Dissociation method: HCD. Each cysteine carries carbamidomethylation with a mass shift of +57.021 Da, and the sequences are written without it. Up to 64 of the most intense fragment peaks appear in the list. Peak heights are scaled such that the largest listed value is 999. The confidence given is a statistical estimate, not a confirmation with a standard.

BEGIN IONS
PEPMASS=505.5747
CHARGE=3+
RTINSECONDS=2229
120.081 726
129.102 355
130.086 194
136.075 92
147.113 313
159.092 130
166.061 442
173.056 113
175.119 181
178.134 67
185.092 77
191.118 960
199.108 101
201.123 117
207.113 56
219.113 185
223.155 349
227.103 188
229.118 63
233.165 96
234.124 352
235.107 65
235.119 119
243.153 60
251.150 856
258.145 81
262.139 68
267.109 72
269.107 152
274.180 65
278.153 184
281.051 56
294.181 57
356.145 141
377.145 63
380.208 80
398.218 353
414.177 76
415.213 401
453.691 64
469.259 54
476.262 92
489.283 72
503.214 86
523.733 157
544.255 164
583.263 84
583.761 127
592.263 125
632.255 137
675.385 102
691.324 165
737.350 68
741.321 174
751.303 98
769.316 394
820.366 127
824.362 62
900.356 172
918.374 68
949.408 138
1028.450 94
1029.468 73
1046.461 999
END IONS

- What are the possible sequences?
  AFLHPEEFEHMK (confidence 99%)

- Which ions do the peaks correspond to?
  - imm F, 120.081
- y1-H2O, 129.102
- y1-NH3, 130.086
- y1, 147.113
- a2, 191.118
- PE-CO internal, 199.108
- b2, 219.113
- LH-CO internal, 223.155
- PE internal, 227.103
- HP internal, 235.119
- LH internal, 251.150
- EH internal, 267.109
- HM internal, 269.107
- y2, 278.153
- PEE internal, 356.145
- FLH internal, 398.218
- FEH internal, 414.177
- y3, 415.213
- b4, 469.259
- PEEF internal, 503.214
- y8^2, 523.733
- y4, 544.255
- y9-H2O^2, 583.263
- y9^2, 592.263
- PEEFE internal, 632.255
- y5, 691.324
- PEEFEH internal, 769.316
- y6, 820.366
- y7, 949.408
- y8-H2O, 1028.450
- y8, 1046.461

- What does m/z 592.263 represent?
  The signal at m/z 592.263 corresponds to y9^2, namely the last 9 residues (HPEEFEHMK), charge 2+.